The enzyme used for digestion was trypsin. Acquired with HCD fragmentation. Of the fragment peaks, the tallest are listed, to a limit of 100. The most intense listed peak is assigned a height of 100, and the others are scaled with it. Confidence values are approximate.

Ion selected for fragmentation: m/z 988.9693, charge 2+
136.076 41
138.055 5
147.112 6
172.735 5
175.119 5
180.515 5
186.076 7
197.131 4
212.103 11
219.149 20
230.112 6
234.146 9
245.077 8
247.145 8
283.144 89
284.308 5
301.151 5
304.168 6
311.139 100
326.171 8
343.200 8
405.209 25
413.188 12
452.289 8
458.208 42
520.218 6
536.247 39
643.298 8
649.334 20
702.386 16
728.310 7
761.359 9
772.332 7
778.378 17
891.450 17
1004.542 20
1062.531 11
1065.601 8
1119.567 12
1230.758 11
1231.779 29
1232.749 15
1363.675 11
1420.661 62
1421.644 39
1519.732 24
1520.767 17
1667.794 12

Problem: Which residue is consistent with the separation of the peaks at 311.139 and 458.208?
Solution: A gap of 147.069 fits phenylalanine (F), residue mass 147.068.

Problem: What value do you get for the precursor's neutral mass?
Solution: By the relation M = (m/z − 1.00728) × 2, M is 1975.924 Da.

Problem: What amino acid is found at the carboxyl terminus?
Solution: K, lysine.

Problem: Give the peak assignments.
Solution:
y1 +K	147.112
y2 +S	234.146
y4 +GN	405.209
y5 +M	536.247
y6 +I	649.334
y7 +E	778.378
y8 +L	891.450
y9 +L	1004.542
y10 +D	1119.567
y13 +GDE	1420.661
y14 +V	1519.732
b2 +FY	311.139
b3 +F	458.208
y7-NH3	761.359
a2	283.144
int. FV-CO	219.149
int. DE	245.077
int. FV	247.145
int. FVG	304.168
immonium Y	136.076

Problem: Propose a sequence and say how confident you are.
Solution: {"FYFVGDEDLLEIMGNSK": 0.99}

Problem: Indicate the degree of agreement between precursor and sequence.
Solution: The calculated m/z comes out at 988.9691, for an error of +0.2 ppm.

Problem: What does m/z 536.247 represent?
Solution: m/z 536.247: y5, the last 5 residues (MGNSK), charge 1+.

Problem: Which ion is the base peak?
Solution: The ion at m/z 311.139 is b2, corresponding to the first 2 residues (FY), charge 1+.

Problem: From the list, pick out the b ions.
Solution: b2 and b3.